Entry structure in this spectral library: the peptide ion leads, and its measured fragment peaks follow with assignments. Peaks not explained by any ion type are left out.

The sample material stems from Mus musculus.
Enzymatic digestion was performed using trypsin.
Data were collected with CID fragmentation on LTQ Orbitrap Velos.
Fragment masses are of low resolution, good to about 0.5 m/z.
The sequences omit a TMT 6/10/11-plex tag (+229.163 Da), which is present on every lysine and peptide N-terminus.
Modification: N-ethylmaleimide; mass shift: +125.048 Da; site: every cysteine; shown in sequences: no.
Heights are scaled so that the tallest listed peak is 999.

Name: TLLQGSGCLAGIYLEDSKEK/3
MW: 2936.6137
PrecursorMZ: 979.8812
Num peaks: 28
444.30 205 b2
475.49 999 y4 2+
557.35 399 b3
685.46 368 b4
742.54 213 b5
820.71 336 y10 2+
856.00 162 y11 2+
886.46 268 b7
949.62 246 y4
950.58 156 y4 M+1
1027.03 191 y13 2+
1055.18 284 y14 2+
1064.66 266 y5
1098.70 161 y15 2+
1114.44 162 b8
1127.35 854 y16 2+
1191.36 446 y17 2+
1193.61 345 y6
1194.60 169 y6 M+1
1238.65 154 y18-H2O 2+
1247.55 156 y18 2+
1298.66 179 b10
1304.45 317 y19 2+
1306.78 192 y7
1355.79 290 b11
1468.78 187 b12
1469.83 315 y8
1470.79 303 y8 M+1
Reliability: confident

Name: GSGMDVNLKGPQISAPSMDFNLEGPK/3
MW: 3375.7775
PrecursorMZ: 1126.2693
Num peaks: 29
473.29 138 y2
530.38 429 y3
677.39 430 b5
678.19 146 b5 M+1
681.00 327 b9 2+
822.09 555 b12 2+
878.63 457 b13 2+
890.54 136 b7
922.17 439 b14 2+
957.45 638 b15 2+
1003.53 159 b8
1033.52 608 y7
1034.56 290 y7 M+1
1106.03 150 b18-H2O 2+
1115.12 162 b18 2+
1172.78 920 b19 2+
1187.94 211 y18 2+
1244.66 859 y19 2+
1301.38 198 y20 2+
1303.41 250 b21 2+
1424.51 697 b23 2+
1453.01 236 b24 2+
1463.65 999 y11
1464.67 690 y11 M+1
1501.76 487 b25 2+
1534.63 192 y12
1535.61 141 y12 M+1
1621.73 250 y13
1622.72 202 y13 M+1
Reliability: confident

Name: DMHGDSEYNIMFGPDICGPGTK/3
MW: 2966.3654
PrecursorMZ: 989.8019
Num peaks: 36
621.51 238 y9 2+
631.34 281 y4
632.38 108 y4 M+1
639.94 556 b9 2+
649.91 210 y10 2+
688.36 329 y5
689.43 163 y5 M+1
696.50 999 b10 2+
723.68 184 y11 2+
761.93 737 b11 2+
788.76 102 y12 2+
831.44 166 y20 3+
835.56 601 b12 2+
864.03 589 b13 2+
912.47 83 b14 2+
916.41 639 y6
917.37 384 y6 M+1
970.15 586 b15 2+
1026.30 141 b16 2+
1029.57 100 y7
1092.22 163 y17 2+
1140.70 338 b17 2+
1169.22 283 b18 2+ or y19-H2O 2+
1241.55 367 y9
1242.61 255 y9 M+1
1298.58 600 y10
1299.55 521 y10 M+1
1391.61 171 b10
1392.63 85 b10 M+1
1445.65 260 y11
1522.58 162 b11
1523.61 149 b11 M+1
1576.76 137 y12
1577.77 114 y12 M+1
1669.70 106 b12
1726.68 114 b13
Reliability: confident